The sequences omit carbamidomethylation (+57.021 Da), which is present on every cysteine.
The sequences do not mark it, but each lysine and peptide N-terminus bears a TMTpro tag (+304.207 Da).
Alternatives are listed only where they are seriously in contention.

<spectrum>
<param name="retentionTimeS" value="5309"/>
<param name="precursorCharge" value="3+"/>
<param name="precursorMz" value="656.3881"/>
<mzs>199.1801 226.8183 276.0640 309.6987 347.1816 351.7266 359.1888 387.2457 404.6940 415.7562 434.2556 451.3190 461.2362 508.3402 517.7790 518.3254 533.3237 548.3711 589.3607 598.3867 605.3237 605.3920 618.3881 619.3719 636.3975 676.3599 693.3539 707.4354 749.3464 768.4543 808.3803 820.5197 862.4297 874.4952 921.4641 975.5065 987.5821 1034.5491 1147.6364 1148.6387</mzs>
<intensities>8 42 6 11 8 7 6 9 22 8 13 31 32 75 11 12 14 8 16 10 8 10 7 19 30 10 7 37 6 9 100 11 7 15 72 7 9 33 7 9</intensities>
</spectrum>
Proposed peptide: EVCDLLLLAQGK
Probability: 0.99
Mods: only the fixed ones; Molecular formula: C75[13C]14H153N17[15N]4O25S; Error: +0.3 ppm; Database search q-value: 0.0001; Neutral mass: 1966.142 Da; Residues whose order the peaks leave open: none
Identified fragments: 451.3190 = y(1); 508.3402 = y(2); 636.3975 = y(3); 707.4354 = y(4); 820.5197 = y(5); 434.2556 = b(1); 533.3237 = b(2); 693.3539 = b(3); 808.3803 = b(4); 921.4641 = b(5); 1034.5491 = b(6); 1147.6364 = b(7); 618.3881 = y(3)-H2O; 619.3719 = y(3)-NH3; 276.0640 = internal CD; 1148.6387 = b(7) iso1

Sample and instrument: The digest was prepared with trypsin. MS used: Orbitrap Fusion Lumos.